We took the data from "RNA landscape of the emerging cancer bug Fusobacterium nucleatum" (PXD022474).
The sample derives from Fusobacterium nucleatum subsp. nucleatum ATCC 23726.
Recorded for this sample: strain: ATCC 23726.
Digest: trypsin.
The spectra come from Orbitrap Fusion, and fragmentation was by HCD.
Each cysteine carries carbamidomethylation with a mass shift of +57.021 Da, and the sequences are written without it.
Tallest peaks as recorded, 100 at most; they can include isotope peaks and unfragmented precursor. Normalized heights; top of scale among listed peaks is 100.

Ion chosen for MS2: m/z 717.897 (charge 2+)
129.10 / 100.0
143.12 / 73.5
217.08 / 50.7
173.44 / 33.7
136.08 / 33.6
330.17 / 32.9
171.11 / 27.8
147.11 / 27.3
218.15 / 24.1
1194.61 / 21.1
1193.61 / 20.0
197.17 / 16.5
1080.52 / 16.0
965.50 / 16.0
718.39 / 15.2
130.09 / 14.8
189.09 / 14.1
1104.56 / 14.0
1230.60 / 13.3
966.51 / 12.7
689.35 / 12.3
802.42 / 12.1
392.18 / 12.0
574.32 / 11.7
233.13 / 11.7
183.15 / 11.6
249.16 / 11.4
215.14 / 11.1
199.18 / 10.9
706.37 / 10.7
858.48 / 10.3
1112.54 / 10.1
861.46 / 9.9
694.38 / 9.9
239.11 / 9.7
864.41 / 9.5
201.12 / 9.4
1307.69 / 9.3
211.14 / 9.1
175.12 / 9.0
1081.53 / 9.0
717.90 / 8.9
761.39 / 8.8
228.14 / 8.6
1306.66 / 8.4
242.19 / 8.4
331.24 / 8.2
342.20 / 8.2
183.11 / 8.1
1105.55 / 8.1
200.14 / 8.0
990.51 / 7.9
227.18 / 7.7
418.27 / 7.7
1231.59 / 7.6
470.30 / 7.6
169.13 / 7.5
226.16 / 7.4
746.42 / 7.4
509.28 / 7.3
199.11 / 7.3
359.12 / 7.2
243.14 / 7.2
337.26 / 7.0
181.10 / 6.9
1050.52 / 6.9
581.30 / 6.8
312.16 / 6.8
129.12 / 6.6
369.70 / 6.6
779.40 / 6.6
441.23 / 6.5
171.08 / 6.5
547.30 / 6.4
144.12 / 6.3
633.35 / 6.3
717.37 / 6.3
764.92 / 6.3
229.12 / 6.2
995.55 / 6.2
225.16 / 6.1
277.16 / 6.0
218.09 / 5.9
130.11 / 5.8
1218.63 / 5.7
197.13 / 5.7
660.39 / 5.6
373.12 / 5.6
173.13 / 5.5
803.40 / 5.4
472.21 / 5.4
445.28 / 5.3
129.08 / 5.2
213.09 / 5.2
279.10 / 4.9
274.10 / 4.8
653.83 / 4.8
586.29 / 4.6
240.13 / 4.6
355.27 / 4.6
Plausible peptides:
* KLLDYIDENLAK (0.99)
Mods: none
Elemental formula: C65H107N15O21
Monoisotopic mass: 1433.7766 Da
Backbone bonds with an ion: 10 of 11
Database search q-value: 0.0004
From protein: MORN repeat protein (HMPREF0397_2085, D5RFV0)
Taxon: Fusobacterium nucleatum
Residues whose order the peaks leave open: K1-L2
Peaks accounted for: y1 at 147.11, y2 at 218.15, y3 at 331.24, y4 at 445.28, y5 at 574.32, y6 at 689.35, y7 at 802.42, y8 at 965.50, y9 at 1080.52, y10 at 1193.61, b2 at 242.19, b3 at 355.27, b4 at 470.30, b5 at 633.35, b7 at 861.46, b8 at 990.51, b9 at 1104.56, y1-H2O at 129.10, y1-NH3 at 130.09, y2-H2O at 200.14, y2-NH3 at 201.12, b2-NH3 at 225.16, b3-H2O at 337.26, precursor^2 at 717.90, int LLD at 342.20, int DEN at 359.12, int LDY at 392.18, int IDEN at 472.21, imm Y at 136.08, y1-H2O iso1 at 130.11, y8 iso1 at 966.51, y9 iso1 at 1081.53, y10 iso1 at 1194.61